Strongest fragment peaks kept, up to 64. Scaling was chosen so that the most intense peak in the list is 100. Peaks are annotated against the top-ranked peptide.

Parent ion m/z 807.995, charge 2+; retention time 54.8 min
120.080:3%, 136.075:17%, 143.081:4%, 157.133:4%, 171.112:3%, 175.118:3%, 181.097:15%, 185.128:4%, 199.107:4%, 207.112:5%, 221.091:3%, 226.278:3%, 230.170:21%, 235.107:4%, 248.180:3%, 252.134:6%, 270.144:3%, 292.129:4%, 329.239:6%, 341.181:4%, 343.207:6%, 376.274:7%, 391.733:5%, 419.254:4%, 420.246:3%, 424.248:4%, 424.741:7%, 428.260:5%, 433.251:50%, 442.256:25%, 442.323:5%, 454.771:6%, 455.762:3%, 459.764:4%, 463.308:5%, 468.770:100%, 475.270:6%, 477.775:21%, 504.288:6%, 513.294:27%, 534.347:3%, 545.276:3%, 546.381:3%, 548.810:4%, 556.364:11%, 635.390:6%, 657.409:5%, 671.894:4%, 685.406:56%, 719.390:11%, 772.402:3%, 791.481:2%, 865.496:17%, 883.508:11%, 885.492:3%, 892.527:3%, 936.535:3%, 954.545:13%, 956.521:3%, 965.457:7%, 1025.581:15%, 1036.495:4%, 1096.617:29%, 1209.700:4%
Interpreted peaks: 230.170: whole tag | 376.274: y1 | 545.276: b3 | 546.381: y3 | 772.402: b5 | 885.492: b6 | 956.521: b7
Sequences that fit:
1. [+229.1629]-AEDNLLALGLK[+229.1629] (confidence 70%)
Neutral mass: 1613.975 Da

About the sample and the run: The sample originates from Homo sapiens. Sample conditions: strain: SaOS-2; material: osteosarcoma cells; tmt mix: MST4 overexpression and empty vector control, three replicates each. Enzymatic digestion was performed using trypsin. The fragmentation method was HCD, and the measurements were made on Orbitrap Fusion.